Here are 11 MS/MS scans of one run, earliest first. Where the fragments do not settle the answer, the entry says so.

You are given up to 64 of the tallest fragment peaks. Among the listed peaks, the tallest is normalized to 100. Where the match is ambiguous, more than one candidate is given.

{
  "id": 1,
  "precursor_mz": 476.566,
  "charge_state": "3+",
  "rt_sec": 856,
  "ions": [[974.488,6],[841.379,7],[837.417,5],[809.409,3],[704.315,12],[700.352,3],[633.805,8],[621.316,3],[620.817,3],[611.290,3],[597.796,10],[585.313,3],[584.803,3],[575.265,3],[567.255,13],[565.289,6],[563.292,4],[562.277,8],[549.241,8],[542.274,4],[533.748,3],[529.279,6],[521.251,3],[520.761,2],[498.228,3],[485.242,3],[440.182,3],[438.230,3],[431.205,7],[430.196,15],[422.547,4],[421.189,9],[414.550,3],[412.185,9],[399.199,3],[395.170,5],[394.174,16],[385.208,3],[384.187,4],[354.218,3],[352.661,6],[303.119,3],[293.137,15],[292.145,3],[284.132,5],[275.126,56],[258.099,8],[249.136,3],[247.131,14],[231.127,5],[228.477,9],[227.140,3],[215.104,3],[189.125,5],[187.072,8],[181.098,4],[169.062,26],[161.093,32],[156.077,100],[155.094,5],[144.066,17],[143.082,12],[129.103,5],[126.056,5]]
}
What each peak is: a2 (247.131), b2 (275.126), a3 (384.187), b3-H2O (394.174), b3 (412.185), a4 (521.251), b4 (549.241)
Ranking:
1. HHHHHHHHRR, 65%
Measured neutral mass: 1426.676 Da

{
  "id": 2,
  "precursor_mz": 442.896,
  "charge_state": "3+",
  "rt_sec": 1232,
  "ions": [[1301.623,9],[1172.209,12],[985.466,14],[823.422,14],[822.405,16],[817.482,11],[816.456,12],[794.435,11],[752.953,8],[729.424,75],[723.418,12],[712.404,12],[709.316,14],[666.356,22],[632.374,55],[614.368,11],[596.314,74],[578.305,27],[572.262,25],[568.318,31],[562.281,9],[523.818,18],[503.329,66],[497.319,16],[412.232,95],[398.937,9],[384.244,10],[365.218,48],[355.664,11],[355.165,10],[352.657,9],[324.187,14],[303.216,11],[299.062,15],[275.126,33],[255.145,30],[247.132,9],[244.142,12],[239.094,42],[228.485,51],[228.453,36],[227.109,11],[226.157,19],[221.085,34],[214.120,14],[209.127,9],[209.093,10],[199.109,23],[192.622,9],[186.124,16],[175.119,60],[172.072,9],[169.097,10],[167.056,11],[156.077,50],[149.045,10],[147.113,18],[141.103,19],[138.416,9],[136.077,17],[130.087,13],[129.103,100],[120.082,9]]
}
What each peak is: Y immonium (136.077), y1 (175.119), y5^2+ (355.165), y4 (572.262), y5 (709.316), y6 (822.405), y7 (985.466)
Ranking:
1. KNVYLHEMHR, 90%
Calculated mass: 1325.6663 Da; Measured neutral mass: 1325.666 Da

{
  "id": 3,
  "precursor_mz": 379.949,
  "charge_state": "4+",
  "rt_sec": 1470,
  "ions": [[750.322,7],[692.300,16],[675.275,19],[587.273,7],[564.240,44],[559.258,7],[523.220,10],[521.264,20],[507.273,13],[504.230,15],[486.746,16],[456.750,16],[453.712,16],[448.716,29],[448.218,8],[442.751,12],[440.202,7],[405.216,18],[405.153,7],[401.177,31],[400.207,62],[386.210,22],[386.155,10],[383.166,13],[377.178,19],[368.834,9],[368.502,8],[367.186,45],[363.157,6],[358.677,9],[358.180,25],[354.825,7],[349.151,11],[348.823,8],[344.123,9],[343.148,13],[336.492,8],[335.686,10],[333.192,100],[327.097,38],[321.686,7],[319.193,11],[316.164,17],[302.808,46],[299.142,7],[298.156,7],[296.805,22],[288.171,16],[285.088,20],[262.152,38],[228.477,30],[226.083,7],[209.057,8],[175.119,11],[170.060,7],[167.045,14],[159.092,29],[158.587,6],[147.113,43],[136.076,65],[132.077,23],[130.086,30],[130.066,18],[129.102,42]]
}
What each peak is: y1 (175.119), y2 (262.152), b5^2+ (335.686), y3 (377.178), b6^2+ (400.207), b7^2+ (456.750), y5-H2O (587.273)
Ranking:
1. RVREEEIEVDSR, 99%
Calculated mass: 1515.7641 Da; Measured neutral mass: 1515.767 Da

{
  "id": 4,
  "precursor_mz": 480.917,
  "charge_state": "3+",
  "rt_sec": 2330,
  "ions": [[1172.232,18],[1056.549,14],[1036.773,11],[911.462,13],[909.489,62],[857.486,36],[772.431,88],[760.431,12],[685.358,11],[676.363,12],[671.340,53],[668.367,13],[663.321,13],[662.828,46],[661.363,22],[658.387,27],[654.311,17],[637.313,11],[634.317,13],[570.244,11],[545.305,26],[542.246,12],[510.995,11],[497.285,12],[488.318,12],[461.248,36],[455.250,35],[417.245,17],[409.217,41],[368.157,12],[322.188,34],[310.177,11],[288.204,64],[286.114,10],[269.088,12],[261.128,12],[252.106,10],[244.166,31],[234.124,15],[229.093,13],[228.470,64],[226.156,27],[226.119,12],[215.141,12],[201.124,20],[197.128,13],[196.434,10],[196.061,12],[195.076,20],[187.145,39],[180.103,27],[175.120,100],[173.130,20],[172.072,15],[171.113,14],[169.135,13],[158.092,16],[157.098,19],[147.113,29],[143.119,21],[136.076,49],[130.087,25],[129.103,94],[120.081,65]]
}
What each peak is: F immonium (120.081), a2 (129.103), b2 (157.098), y1-NH3 (158.092), int. GN (172.072), y1 (175.120), int. NN (229.093), int. GNN (286.114), y2 (288.204), b4-NH3 (368.157), y3 (417.245), y7^2+ (455.250), y4 (545.305), y10-NH3^2+ (634.317), y5 (658.387), y11-NH3^2+ (662.828), y11^2+ (671.340), y6 (772.431), y7 (909.489), y8 (1056.549)
Ranking:
1. VGNNFHNLQEIR, 99%
Calculated mass: 1439.7270 Da; Measured neutral mass: 1439.729 Da

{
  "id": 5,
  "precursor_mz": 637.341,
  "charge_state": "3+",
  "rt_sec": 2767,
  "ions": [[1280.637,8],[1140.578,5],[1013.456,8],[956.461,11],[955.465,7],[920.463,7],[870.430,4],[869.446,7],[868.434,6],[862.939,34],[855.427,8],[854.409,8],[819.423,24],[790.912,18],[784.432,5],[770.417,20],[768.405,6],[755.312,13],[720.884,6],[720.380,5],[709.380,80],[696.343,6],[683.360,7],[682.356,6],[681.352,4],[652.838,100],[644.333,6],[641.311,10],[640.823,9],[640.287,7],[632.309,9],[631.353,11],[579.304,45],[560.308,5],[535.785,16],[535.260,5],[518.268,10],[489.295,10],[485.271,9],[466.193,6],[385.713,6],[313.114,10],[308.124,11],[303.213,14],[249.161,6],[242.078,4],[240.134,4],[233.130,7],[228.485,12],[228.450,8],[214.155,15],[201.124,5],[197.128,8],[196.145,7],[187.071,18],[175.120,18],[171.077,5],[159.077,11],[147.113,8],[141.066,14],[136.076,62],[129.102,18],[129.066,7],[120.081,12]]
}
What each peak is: y1 (175.120), y5 (518.268), y6 (631.353), b6-NH3 (696.343), y13^2+ (720.380), y13^2+ 13C (720.884), y7 (768.405), y14^2+ (784.432), y8 (855.427)
Ranking:
1. VDQKEITQLSHLGQGTR, 90%
Calculated mass: 1909.0017 Da; Measured neutral mass: 1909.001 Da

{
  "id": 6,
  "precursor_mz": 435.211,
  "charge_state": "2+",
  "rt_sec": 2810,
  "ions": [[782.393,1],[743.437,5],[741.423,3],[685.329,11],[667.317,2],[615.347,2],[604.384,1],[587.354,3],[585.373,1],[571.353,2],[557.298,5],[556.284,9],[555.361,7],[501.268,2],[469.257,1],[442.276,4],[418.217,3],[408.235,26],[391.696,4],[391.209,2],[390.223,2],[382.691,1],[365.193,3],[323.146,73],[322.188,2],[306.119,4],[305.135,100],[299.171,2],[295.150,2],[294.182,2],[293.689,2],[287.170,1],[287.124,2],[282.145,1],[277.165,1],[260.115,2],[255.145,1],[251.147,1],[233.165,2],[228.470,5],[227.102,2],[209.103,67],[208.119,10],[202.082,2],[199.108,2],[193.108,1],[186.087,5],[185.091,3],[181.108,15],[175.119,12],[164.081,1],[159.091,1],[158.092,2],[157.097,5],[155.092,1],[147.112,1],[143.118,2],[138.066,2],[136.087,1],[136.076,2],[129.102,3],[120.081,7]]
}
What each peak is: F immonium (120.081), a2 (157.097), y1-NH3 (158.092), y1 (175.119), b2 (185.091), y2 (322.188), y6-H2O^2+ (382.691), y6^2+ (391.696), y3 (469.257), y4 (556.284), y5-H2O (667.317), y5 (685.329), y6 (782.393)
Ranking:
1. SPESFFR, 90%
Calculated mass: 868.4079 Da; Measured neutral mass: 868.407 Da

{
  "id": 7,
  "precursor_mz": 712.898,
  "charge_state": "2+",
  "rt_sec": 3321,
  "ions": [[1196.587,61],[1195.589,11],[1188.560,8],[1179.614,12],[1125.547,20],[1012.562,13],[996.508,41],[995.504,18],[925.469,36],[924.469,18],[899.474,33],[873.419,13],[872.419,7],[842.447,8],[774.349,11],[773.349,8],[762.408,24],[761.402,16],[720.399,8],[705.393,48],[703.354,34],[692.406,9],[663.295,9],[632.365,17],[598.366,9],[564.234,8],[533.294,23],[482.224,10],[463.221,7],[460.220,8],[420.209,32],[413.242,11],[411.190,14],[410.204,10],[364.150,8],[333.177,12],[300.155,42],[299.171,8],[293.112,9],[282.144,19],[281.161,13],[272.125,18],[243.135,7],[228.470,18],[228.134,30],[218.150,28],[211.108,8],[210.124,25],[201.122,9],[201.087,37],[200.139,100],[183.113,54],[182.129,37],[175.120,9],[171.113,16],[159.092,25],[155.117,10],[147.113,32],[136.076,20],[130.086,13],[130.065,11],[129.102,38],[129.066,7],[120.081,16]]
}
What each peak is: F immonium (120.081), y1-H2O (129.102), y1-NH3 (130.086), y1 (147.113), b2 (171.113), b3-H2O (282.144), b3 (300.155), b4 (413.242), int. PSFQ (460.220), a7 (692.406), y6 (705.393), b7 (720.399), y7 (842.447), y8 (899.474), y9 (1012.562), b11 (1179.614)
Ranking:
1. LGELLGHPSFQVK, 99%
Calculated mass: 1423.7823 Da; Measured neutral mass: 1423.781 Da
Probably mixed in: QVAEAYEVLSDAK (2+), giving y2 (218.150), b2 (228.134), b3 (299.171), y3 (333.177), y4 (420.209), y5 (533.294), y6 (632.365), y7 (761.402), y8 (924.469), y9 (995.504), y11 (1195.589)

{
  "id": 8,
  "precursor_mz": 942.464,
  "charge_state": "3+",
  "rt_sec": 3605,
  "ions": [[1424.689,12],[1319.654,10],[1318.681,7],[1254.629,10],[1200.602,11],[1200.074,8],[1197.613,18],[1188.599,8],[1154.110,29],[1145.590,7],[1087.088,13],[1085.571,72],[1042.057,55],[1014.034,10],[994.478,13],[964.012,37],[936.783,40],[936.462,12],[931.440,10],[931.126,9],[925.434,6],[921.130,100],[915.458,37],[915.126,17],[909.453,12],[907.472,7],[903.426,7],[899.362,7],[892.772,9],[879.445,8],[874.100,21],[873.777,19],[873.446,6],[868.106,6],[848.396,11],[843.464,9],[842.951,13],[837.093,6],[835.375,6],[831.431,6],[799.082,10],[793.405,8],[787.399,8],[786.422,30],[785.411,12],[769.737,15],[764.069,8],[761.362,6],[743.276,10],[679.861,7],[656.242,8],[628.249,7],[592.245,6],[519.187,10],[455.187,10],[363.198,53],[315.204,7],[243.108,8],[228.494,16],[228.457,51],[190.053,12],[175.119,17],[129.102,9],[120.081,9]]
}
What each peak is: F immonium (120.081), y1 (175.119), b1 (190.053), int. QN (243.108), y3 (363.198), b4-CH4SO (455.187), b4 (519.187), b5-CH4SO (592.245), a5 (628.249), b5 (656.242), y12^2+ (679.861), b6 (743.276), y7 (785.411), y15^2+ (786.422), y16^2+ (842.951), b16-H2O^2+ (848.396), y25^3+ (879.445), b8 (899.362), precursor-CH4SO^3+ (921.130), precursor-H2O^3+ (936.462), precursor-NH3^3+ (936.783), y18^2+ (964.012), y20^2+ (1042.057), y21^2+ (1085.571), y22-NH3^2+ (1145.590), y22^2+ (1154.110), y23-H2O^2+ (1188.599), y23^2+ (1197.613), y24^2+ (1254.629), y25^2+ (1318.681)
Ranking:
1. (+42.01)-M(+15.99)QNSHSGVNQLGGVFVNGRPLPDSTR, 99%
Calculated mass: 2824.3675 Da; Measured neutral mass: 2824.370 Da

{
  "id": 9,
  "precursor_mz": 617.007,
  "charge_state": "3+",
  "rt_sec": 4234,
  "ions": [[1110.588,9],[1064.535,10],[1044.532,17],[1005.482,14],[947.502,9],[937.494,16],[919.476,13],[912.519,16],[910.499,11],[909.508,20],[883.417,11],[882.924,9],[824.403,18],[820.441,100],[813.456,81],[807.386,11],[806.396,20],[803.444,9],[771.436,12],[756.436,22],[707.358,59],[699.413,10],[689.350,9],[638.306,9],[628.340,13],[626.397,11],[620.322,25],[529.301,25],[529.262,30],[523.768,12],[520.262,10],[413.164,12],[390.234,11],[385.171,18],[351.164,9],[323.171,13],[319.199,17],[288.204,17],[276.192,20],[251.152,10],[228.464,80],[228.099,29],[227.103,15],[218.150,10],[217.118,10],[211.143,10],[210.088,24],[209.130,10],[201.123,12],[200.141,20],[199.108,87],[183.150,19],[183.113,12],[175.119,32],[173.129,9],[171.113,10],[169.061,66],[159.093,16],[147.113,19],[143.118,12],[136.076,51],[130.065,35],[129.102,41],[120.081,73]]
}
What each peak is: F immonium (120.081), y1 (175.119), y5 (529.301), y7 (699.413), y8 (756.436), b8-H2O (806.396), b8-NH3 (807.386), y9 (813.456), b8 (824.403), y10 (912.519), b9-H2O (919.476), b9 (937.494)
Ranking:
1. APHNGFLSLVGGGLGPVTR, 90%
Calculated mass: 1848.0006 Da; Measured neutral mass: 1847.999 Da

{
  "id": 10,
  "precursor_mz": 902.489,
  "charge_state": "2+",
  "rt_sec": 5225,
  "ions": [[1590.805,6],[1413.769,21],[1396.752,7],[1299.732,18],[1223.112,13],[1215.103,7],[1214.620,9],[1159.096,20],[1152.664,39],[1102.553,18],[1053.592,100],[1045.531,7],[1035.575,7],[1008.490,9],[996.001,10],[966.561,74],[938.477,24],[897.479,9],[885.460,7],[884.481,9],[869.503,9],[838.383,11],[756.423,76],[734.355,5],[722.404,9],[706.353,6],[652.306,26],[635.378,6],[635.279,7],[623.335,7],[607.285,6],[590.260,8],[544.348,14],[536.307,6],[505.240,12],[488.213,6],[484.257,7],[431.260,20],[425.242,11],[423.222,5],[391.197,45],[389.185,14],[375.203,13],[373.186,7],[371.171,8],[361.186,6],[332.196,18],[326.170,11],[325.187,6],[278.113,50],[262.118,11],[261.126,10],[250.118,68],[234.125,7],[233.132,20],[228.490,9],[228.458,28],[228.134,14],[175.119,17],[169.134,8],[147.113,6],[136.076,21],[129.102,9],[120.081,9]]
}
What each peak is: F immonium (120.081), y1-H2O (129.102), Y immonium (136.076), y1 (147.113), int. LN (228.134), int. NF-CO (234.125), a2 (250.118), int. NF (262.118), b2 (278.113), int. LPD (326.170), y3 (332.196), int. NFV (361.186), b3-H2O (373.186), int. LNF (375.203), b3 (391.197), int. PLPD (423.222), int. PDIV (425.242), y4 (431.260), b4-NH3 (488.213), b4 (505.240), int. PLPDI (536.307), y5 (544.348), b5-NH3 (635.279), int. PLPDIV (635.378), b5 (652.306), b6-NH3 (734.355), y7 (756.423), y8 (869.503), y9 (966.561), y10-H2O (1035.575), y10 (1053.592), y11 (1152.664), y12 (1299.732), y13-NH3 (1396.752), y13 (1413.769)
Ranking:
1. NYLNFVSPLPDIVGQK, 99%
Calculated mass: 1802.9567 Da; Measured neutral mass: 1802.963 Da

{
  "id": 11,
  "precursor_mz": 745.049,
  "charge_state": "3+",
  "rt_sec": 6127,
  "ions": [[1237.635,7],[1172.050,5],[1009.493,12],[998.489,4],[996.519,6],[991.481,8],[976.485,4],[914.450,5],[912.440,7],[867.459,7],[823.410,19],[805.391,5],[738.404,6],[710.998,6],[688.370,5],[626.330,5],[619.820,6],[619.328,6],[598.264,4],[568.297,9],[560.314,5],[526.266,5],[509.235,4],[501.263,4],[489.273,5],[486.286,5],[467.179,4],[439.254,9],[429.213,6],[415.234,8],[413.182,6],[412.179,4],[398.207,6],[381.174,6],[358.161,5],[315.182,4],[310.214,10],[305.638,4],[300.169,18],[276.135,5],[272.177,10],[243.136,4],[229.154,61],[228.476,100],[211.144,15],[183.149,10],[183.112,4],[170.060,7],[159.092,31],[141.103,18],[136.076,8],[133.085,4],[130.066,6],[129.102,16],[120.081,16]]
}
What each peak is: W immonium (159.092), y2-H2O (211.144), y2 (229.154), a2 (272.177), b2 (300.169), int. PLV (310.214), int. VEE (358.161), int. PPAD (381.174), int. PADQ (412.179), int. WEP (413.182), y3 (415.234), b3 (429.213), int. EPLV (439.254), int. WKW (501.263), int. PPADQ (509.235), b4 (526.266), int. PLVEE (568.297), int. PADQW (598.264), b7 (867.459), y10 (1237.635)
Ranking:
1. LWEPLVEEPPADQWKWPI, 90%
Calculated mass: 2232.1255 Da; Measured neutral mass: 2232.125 Da

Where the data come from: Source organism: Homo sapiens. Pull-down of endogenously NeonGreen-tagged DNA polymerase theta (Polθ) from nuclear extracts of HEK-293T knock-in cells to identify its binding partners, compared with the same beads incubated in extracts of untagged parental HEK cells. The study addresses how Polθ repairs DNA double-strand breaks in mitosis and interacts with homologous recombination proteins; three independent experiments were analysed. Enzymatic digestion was performed using trypsin. Recorded with HCD fragmentation (instrument: Orbitrap Exploris 480).